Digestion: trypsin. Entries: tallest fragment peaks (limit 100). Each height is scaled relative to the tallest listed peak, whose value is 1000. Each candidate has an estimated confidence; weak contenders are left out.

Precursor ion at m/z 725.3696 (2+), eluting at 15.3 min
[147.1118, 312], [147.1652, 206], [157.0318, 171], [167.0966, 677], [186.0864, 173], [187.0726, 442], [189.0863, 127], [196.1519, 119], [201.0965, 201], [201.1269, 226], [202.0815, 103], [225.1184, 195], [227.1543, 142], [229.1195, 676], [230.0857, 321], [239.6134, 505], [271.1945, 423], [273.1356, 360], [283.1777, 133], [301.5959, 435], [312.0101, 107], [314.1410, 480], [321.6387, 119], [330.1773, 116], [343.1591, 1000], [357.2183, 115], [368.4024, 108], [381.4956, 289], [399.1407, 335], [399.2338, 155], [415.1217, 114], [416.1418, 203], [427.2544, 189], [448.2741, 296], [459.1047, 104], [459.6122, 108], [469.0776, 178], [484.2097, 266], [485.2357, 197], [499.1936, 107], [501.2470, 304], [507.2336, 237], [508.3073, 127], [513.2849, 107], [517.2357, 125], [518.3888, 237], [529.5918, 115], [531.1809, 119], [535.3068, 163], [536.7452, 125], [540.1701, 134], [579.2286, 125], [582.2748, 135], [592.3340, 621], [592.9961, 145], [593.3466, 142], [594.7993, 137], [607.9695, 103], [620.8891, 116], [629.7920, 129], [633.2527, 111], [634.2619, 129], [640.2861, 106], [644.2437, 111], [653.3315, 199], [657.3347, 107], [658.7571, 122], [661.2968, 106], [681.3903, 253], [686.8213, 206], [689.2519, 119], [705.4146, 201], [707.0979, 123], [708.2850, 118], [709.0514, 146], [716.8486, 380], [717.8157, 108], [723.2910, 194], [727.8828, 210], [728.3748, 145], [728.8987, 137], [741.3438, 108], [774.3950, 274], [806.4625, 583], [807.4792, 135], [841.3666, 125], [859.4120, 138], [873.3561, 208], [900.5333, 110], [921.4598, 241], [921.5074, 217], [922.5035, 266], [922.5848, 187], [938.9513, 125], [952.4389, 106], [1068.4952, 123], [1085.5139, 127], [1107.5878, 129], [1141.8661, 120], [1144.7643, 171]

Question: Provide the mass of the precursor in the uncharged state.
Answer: First m/z − 1.00728, then × 2: 1448.725 Da.

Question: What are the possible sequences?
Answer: LDNWDTLGSTVTK 99%

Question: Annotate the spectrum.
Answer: 147.1118 -> y1+; 448.2741 -> y4+; 535.3068 -> y5+; 592.3340 -> y6+; 705.4146 -> y7+; 806.4625 -> y8+; 1107.5878 -> y10+; 229.1195 -> b2+; 343.1591 -> b3+; 841.3666 -> b7-NH3+; 201.1269 -> a2+; 716.8486 -> prec-NH3++; 531.1809 -> internal-DNWD